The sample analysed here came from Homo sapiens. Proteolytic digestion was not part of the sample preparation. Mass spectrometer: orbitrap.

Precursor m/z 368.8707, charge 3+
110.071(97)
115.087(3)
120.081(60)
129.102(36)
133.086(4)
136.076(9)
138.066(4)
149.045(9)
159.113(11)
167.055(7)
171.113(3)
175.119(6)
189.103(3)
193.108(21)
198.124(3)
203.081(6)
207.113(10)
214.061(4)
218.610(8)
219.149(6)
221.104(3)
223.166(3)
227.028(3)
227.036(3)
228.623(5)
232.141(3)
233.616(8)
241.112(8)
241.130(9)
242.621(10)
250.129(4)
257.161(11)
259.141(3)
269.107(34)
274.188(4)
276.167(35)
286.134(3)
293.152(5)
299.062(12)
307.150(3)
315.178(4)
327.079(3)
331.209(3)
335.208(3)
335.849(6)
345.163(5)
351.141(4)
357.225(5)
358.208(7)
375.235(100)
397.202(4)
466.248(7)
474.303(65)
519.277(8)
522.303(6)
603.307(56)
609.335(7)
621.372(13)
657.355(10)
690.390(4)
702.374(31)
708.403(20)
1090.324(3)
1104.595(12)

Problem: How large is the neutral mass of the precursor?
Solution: Mass (neutral) 1103.590 Da, computed as (m/z − 1.00728) × 3.

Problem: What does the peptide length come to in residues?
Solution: A total of 9 residues.

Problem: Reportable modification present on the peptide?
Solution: None.

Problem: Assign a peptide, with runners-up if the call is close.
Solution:
1. HMKSFVTRV | 0.99

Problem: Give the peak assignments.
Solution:
- 110.071: imm H
- 120.081: imm F
- 233.616: b4-H2O++
- 241.112: a2+
- 242.621: b4++
- 257.161: y2-NH3+
- 269.107: b2+
- 274.188: y2+
- 307.150: b5-H2O++
- 357.225: y3-H2O+
- 358.208: y3-NH3+
- 375.235: y3+
- 397.202: b3+
- 474.303: y4+
- 621.372: y5+
- 690.390: y6-H2O+
- 708.403: y6+
- 1104.595: p+

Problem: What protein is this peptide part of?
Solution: Double-stranded RNA-binding protein Staufen homolog 2 (STAU2, Q9NUL3), residues 235 to 243.

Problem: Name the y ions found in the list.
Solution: y2, y3, y4, y5 and y6.

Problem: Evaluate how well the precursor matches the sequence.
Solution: From the calculated m/z, 368.8709, an error of -0.6 ppm follows.